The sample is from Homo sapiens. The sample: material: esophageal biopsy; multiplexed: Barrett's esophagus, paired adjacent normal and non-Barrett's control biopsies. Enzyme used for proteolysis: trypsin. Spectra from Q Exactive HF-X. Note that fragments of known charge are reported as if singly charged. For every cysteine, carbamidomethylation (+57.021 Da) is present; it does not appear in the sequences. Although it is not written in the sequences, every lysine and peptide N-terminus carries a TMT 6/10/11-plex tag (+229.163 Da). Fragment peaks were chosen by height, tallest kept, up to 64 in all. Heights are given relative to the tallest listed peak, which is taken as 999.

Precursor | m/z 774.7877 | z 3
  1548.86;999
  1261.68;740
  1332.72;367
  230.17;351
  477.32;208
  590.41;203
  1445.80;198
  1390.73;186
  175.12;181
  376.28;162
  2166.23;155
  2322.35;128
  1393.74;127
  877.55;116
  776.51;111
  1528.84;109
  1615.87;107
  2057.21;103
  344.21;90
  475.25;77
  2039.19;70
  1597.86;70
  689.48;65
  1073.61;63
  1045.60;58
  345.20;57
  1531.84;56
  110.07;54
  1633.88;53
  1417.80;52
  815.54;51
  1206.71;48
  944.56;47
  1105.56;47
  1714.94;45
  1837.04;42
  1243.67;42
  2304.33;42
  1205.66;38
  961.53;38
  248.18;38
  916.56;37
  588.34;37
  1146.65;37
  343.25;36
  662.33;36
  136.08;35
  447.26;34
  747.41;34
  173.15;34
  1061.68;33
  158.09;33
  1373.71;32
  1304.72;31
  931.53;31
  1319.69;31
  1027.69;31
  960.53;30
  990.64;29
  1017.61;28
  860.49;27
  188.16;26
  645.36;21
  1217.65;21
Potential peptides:
1. DGKNATTDALTSVLTK [very strong]
Modified residues: only the fixed ones; Formula: C92[13C]12H179N22[15N]3O33; Calculated monoisotopic mass: 2321.3411 Da; Intensity explained: 52%; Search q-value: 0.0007; Order not shown by the fragments: G2-A5
Fragment annotation: whole tag 230.17, b1+ 345.20, y1+ 376.28, y2+ 477.32, y3+ 590.41, y4+ 689.48, y5+ 776.51, y6+ 877.55, a5+ 916.56, b5+ 944.56, y7+ 990.64, a6+ 1017.61, b6+ 1045.60, y8+ 1061.68, b7+ 1146.65, b8-H2O+ 1243.67, b8+ 1261.68, a9+ 1304.72, b9+ 1332.72, a10+ 1417.80, b10+ 1445.80, b11-H2O+ 1528.84, b12-H2O+ 1615.87, b12+ 1633.88, b13-H2O+ 1714.94, prec+ 2322.35